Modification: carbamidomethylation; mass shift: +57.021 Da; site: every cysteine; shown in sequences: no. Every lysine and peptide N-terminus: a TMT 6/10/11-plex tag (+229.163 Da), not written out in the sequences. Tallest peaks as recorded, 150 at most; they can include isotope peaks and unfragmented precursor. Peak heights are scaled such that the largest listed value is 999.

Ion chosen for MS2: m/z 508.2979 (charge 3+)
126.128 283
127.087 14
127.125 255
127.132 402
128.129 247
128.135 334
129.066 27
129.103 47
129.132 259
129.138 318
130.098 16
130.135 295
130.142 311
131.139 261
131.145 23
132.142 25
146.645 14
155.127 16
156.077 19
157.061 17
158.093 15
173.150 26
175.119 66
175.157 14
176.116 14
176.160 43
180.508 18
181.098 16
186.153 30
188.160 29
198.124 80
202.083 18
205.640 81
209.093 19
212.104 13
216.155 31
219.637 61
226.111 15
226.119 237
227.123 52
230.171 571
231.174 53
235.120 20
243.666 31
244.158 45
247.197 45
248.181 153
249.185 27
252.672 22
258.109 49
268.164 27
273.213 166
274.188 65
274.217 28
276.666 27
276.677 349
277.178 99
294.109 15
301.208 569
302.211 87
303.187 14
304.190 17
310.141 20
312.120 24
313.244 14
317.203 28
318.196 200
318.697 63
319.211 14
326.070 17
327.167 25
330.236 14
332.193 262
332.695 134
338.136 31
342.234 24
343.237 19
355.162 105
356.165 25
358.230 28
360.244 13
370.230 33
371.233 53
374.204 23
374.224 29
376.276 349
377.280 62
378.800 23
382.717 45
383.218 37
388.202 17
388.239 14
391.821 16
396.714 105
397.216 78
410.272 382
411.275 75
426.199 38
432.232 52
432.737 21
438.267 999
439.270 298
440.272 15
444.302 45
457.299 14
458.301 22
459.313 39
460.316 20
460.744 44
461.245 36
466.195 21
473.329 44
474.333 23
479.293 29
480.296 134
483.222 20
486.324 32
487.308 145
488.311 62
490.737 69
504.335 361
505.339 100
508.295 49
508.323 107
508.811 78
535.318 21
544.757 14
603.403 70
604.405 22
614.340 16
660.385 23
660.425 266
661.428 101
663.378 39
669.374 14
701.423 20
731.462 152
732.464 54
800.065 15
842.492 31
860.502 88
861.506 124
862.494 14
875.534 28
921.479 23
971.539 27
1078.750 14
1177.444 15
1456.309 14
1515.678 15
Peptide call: AHPQEAGVQK 99%
Modifications: only the fixed ones; Explained intensity: 75%; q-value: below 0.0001; Organism: Mus musculus
Fragment ions: y1 (376.276); y2 (504.335); y2++ (252.672); y3 (603.403); y4 (660.425); y5 (731.462); y6 (860.502); b1 (301.208); b2 (438.267); b2++ (219.637); b3 (535.318); b3++ (268.164); b4 (663.378); b4++ (332.193); b5++ (396.714); b6++ (432.232); b7++ (460.744); y2-H2O (486.324); y2-NH3 (487.308); y2-NH3++ (244.158); y6-H2O (842.492); y7-NH3 (971.539); b5-NH3++ (388.202); a1 (273.213); a2 (410.272); p+++ (508.295); int. AG (129.066); int. PQ-CO (198.124); int. PQ (226.119); int. HP (235.120); int. QE (258.109); int. PQE (355.162); int. PQEA (426.199); int. PQEAG (483.222); intact tag (230.171); reporter ion (126.128); reporter ion (127.125); reporter ion (127.132); reporter ion (128.129); reporter ion (128.135); reporter ion (129.132); reporter ion (129.138); reporter ion (130.135); reporter ion (130.142); reporter ion (131.139); reporter ion (131.145); reporter ion M+1 (132.142); int. PQ M+1 (227.123); intact tag M+1 (231.174); a1 M+1 (274.217); b1 M+1 (302.211); b4++ M+1 (332.695); int. PQE M+1 (356.165); y1 M+1 (377.280); b5++ M+1 (397.216); a2 M+1 (411.275); b6++ M+1 (432.737); b2 M+1 (439.270); b2 M+2 (440.272); b7++ M+1 (461.245); y2-NH3 M+1 (488.311); y2 M+1 (505.339); y3 M+1 (604.405); y4 M+1 (661.428); y5 M+1 (732.464)

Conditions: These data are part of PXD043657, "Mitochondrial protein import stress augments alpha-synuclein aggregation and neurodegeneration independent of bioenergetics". The sample originates from Mus musculus. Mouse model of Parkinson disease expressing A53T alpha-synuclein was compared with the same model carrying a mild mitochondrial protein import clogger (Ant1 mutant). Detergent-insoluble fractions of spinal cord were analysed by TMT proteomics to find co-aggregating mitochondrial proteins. The sample: material: spinal cord, Triton X-100 insoluble fraction; extract: 0.5% Triton X-100 insoluble fraction. Proteins were cut into peptides with trypsin. Spectra were acquired on Orbitrap Fusion Lumos.